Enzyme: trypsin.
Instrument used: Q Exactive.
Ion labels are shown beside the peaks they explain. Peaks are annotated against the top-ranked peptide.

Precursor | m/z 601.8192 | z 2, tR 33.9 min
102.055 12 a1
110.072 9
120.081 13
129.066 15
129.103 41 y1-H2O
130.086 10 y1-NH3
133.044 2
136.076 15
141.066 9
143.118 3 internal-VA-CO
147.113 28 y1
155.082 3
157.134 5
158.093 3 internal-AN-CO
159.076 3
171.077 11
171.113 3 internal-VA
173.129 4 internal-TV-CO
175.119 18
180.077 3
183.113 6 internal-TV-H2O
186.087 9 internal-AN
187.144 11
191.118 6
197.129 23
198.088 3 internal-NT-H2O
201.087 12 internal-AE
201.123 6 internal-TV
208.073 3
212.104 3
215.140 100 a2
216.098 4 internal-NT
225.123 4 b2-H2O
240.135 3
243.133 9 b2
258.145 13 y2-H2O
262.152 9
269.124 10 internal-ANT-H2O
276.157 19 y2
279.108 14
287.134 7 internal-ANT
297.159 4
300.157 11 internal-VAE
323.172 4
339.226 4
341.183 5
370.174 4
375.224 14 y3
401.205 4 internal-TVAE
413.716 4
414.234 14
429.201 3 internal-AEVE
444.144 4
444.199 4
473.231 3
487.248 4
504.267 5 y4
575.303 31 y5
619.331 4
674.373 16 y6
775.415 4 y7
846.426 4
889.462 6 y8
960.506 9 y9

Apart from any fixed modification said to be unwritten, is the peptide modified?
No modification to report.

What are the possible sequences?
EIANTVAEVEK - 0.99